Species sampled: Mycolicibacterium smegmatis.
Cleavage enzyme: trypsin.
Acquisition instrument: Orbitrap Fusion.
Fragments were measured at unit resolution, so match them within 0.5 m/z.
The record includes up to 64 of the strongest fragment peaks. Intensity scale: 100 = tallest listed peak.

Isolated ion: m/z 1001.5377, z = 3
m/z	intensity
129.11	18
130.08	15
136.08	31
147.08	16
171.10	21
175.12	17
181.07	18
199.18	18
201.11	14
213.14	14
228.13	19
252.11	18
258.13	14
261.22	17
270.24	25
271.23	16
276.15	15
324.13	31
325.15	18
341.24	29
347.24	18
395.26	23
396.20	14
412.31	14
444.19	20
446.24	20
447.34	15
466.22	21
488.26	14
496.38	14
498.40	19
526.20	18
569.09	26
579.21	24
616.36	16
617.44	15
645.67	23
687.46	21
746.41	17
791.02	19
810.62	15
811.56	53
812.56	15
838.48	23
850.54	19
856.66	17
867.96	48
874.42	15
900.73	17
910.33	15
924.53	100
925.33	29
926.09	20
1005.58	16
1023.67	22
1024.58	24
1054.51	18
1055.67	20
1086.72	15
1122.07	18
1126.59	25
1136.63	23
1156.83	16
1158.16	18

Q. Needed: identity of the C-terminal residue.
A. That is lysine (K).

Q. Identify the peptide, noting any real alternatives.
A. IGGAPYLHTLISTVPTAANAGFYAGIVAEK (99%)

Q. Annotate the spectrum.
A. 129.11 -> y1-H2O, 136.08 -> immonium Y, 147.08 -> y1, 171.10 -> b2, 228.13 -> b3, 258.13 -> y2-H2O, 276.15 -> y2, 347.24 -> y3, 446.24 -> y4, 569.09 -> b11++, 616.36 -> y6, 687.46 -> y7, 811.56 -> b16++, 850.54 -> y8, 1005.58 -> b10-H2O, 1023.67 -> b10, 1054.51 -> y10, 1136.63 -> b11

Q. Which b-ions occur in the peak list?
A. b2, b3, b10, b11 and b16.

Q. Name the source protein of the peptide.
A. Replicative DNA helicase (dnaB, I7FPC4), residues 102 to 131; it is shared, with other genes numbering 1.

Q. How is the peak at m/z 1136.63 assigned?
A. m/z 1136.63 is b11: the first 11 residues (IGGAPYLHTLI), charge 1+.

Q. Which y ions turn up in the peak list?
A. y1, y2, y3, y4, y6, y7, y8 and y10.